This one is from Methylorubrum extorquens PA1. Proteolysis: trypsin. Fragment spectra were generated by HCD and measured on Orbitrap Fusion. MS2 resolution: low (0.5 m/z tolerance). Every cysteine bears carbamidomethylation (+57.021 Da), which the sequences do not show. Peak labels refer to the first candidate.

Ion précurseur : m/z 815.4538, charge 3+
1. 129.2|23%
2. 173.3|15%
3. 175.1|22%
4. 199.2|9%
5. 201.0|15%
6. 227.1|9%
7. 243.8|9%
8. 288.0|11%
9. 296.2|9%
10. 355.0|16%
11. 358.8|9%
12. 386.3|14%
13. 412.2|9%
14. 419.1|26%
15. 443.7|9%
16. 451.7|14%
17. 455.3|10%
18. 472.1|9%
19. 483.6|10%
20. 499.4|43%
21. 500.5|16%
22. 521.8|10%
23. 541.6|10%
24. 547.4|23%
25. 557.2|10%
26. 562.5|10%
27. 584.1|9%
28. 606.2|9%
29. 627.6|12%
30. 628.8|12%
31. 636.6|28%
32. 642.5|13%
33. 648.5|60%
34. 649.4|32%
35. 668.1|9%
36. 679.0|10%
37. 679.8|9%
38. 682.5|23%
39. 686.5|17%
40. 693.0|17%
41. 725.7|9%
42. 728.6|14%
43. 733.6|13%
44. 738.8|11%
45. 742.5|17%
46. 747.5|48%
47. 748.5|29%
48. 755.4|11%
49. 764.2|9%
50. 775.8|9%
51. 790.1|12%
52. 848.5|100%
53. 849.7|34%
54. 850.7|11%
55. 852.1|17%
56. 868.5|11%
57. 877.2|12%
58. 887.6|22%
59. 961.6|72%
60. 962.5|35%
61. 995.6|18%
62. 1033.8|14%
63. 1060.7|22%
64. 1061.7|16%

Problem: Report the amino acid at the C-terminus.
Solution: That is arginine (R).

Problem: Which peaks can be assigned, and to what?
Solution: a2 at 173.3 | y1 at 175.1 | b4 at 386.3 | y3 at 419.1 | b5 at 499.4 | b5 13C at 500.5 | y4 at 547.4 | y5 at 648.5 | y5 13C at 649.4 | b14++ at 693.0 | b15-H2O++ at 733.6 | b15++ at 742.5 | y6 at 747.5 | y6 13C at 748.5 | b16-H2O++ at 790.1 | y7 at 848.5 | y8 at 961.6 | y8 13C at 962.5 | y9 at 1060.7 | y9 13C at 1061.7

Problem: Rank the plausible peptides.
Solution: LSGKLPEGTTATDLVLTVTQMLR
Match confidence: secure, 99%

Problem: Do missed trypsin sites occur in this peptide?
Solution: The number of missed sites is 1: after K4.

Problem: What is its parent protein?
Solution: Aconitate hydratase (acnA, A0A2N9AR27), residues 256 to 278 (not unique: other genes encoding it, 1).

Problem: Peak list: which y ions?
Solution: y1, y3, y4, y5, y6, y7, y8 and y9.

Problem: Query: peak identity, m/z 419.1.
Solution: The ion y3 gives the peak at m/z 419.1; it corresponds to the last 3 residues (MLR), charge 1+.